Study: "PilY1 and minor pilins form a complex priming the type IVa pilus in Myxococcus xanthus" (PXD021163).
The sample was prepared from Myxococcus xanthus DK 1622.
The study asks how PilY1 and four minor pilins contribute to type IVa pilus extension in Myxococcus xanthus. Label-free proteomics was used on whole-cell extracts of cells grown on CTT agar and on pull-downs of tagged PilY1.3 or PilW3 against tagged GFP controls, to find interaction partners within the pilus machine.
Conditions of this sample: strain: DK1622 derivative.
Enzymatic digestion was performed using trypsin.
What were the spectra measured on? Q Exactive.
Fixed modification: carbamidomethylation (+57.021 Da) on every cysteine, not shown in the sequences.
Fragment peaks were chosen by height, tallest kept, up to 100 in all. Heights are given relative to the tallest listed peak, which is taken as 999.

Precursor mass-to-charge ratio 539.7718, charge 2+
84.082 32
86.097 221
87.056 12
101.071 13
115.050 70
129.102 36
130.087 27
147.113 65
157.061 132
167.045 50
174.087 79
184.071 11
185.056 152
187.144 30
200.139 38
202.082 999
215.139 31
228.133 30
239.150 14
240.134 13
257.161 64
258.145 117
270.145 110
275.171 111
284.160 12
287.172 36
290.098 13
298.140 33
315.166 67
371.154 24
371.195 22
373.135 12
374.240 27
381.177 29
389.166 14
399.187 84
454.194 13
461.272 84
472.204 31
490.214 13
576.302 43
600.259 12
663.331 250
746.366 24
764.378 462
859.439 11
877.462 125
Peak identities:
m/z 202.082: b2
m/z 764.378: y7
m/z 663.331: y6
m/z 86.097: imm. L/I
m/z 185.056: b2-NH3
m/z 877.462: y8
m/z 258.145: y2-NH3
m/z 275.171: y2
m/z 461.272: y4
m/z 399.187: b4-NH3
m/z 174.087: a2
m/z 315.166: b3
m/z 147.113: y1
m/z 257.161: y2-H2O
m/z 576.302: y5
m/z 200.139: int. NI-CO
m/z 129.102: y1-H2O
m/z 287.172: a3
m/z 298.140: b3-NH3
m/z 84.082: imm. K-NH3
m/z 215.139: int. IT
m/z 228.133: int. NI
m/z 187.144: int. IT-CO
m/z 374.240: y3
m/z 130.087: y1-NH3
m/z 746.366: y7-H2O
m/z 389.166: int. SDSV
m/z 290.098: int. SDS
m/z 101.071: imm. Q
m/z 87.056: imm. N
m/z 600.259: b6-H2O
m/z 184.071: b2-H2O
Putative peptide: SNITSDSVQK
Est. probability: 99%
Lower-ranked matches: none
Mods: none
Precursor mass error: -1.1 ppm
Organism: Myxococcus xanthus
Observed mass: 1077.529 Da
Order not fixed by the main ion series: S1-N2